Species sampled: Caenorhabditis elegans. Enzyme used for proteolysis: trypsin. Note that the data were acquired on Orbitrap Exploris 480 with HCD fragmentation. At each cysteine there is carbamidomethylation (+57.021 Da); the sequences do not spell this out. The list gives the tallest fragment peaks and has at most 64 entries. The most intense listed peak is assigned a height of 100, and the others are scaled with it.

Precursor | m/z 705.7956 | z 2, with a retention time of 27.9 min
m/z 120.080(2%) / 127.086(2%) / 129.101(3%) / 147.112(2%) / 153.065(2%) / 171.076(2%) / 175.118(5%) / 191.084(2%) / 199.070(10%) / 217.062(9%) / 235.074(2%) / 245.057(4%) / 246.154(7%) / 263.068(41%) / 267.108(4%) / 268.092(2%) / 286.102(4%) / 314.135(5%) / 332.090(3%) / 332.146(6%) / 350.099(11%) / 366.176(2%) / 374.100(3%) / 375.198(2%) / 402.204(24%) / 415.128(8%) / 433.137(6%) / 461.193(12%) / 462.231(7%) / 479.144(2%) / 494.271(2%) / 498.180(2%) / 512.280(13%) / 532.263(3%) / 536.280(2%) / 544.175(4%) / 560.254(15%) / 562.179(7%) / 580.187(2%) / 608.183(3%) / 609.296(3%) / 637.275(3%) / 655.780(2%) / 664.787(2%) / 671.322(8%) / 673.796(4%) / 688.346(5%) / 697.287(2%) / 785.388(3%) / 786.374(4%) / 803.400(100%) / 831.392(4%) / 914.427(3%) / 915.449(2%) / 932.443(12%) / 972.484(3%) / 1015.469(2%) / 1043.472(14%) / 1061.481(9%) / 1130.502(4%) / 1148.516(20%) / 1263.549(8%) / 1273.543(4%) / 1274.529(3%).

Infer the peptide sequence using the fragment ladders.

From precursor m/z 705.7956 and charge 2+, the neutral mass comes to 1409.577 Da.

The y series is read from the C-terminus and starts from water plus a proton (19.018):
y1 175.118: +156.100 = R
y2 246.154: +71.036 = A
y3 375.198: +129.044 = E
y4 462.231: +87.033 = S
y5 609.296: +147.065 = F
y7 803.400: +194.104 = maybe P + P
y8 932.443: +129.043 = E
y9 1061.481: +129.038 = maybe E
y10 1148.516: +87.035 = S
y11 1263.549: +115.033 = D
MH+ minus the last y ion: 147.03 = M(+15.99)

Reading the b ions from the N-terminus, with a proton (1.007) as the start:
b2 263.068: +262.061 = a gap (could be D + M(+15.99), in either order)
b3 350.099: +87.031 = S
b4 479.144: +129.045 = maybe E
b5 608.183: +129.039 = E

Putting the steps together: M(ox)DS(129.045 Da)E(194.104 Da)FSEAR. This is not a full sequence.

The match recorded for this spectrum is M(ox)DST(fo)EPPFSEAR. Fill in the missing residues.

Gap 129.045 -> T(fo) (129.043)
Gap 194.104 -> PP (194.106)
Total: 1409.577 Da calculated, 1409.577 Da from the precursor.

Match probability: 90%
What each peak is: 120.080 Imm-F, 175.118 y1, 199.070 b2-64, 235.074 a2, 245.057 b2-18, 246.154 y2, 263.068 b2, 286.102 b3-64, 332.090 b3-18, 350.099 b3, 375.198 y3, 402.204 y7^2, 462.231 y4, 479.144 b4, 580.187 a5, 608.183 b5, 609.296 y5, 673.796 precursor-64^2, 785.388 y7-18, 786.374 y7-17, 803.400 y7, 914.427 y8-18, 932.443 y8, 1043.472 y9-18, 1061.481 y9, 1130.502 y10-18, 1148.516 y10, 1263.549 y11